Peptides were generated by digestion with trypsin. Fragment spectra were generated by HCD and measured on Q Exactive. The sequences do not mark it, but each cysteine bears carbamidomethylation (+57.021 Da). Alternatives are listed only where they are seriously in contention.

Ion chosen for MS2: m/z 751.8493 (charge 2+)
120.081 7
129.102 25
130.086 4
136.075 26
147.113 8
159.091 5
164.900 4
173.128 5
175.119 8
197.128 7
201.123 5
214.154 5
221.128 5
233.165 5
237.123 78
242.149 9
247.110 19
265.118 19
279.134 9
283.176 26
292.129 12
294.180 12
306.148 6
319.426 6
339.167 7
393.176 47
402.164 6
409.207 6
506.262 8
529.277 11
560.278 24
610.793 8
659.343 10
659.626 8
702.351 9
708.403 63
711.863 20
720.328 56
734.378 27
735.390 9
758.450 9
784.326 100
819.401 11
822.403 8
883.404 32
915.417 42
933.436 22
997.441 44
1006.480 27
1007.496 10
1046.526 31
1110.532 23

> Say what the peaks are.
imm(F) = 120.081 | y1-H2O = 129.102 | y1-NH3 = 130.086 | imm(Y) = 136.075 | y1 = 147.113 | int QL-CO = 214.154 | a2 = 237.123 | int QL = 242.149 | b2-H2O = 247.110 | b2 = 265.118 | int YQ = 292.129 | y2 = 294.180 | b3 = 393.176 | y3 = 409.207 | b4 = 506.262 | y11-H2O++ = 610.793 | b6-NH3 = 702.351 | y7-CH4SO = 720.328 | y7 = 784.326 | y8-CH4SO = 819.401 | y8 = 883.404 | y9-CH4SO = 933.436 | y9 = 997.441 | y10-CH4SO = 1046.526 | y10 = 1110.532

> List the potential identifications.
- TYQLNVGGNM(ox)DFK: 99%

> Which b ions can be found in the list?
b2, b3 and b4.